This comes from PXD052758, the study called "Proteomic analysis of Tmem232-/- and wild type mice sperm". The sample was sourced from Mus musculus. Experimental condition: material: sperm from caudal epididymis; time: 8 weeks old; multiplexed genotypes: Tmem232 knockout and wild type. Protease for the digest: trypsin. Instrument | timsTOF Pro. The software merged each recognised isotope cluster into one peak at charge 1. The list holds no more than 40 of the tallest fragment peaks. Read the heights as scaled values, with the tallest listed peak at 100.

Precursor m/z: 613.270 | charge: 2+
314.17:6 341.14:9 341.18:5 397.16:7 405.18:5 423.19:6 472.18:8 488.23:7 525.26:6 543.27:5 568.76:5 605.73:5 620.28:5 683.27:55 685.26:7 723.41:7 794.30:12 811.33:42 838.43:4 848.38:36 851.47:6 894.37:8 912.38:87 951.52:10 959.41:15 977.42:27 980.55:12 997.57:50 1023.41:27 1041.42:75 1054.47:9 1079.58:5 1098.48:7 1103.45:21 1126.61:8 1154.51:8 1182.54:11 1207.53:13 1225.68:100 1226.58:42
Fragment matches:
| m/z | ion |
|---|---|
| 423.19 | y3 +EM(ox)K |
| 683.27 | y5 +ME |
| 811.33 | y6 +Q |
| 912.38 | y7 +T |
| 1041.42 | y8 +E |
| 1154.51 | y9 +L |
| 314.17 | b3 +ALE |
| 543.27 | b5 +TQ |
| 405.18 | y3-H2O |
| 794.30 | y6-NH3 |
| 397.16 | y6-H2O(2+) |
| 848.38 | y7-CH4SO |
| 894.37 | y7-H2O |
| 977.42 | y8-CH4SO |
| 1023.41 | y8-H2O |
| 568.76 | y9-H2O(2+) |
| 525.26 | b5-H2O |
ID: ALETQMEEM(ox)K (near certain, 98%)
Formula: C49H84N12O20S2
Bond coverage: 6 of 9
Protein match: Myosin-11 (Myh11, O08638)
Residues: 1536-1545
Observed mass: 1224.525 Da
Order taken from the database: M6-E7, E8-K10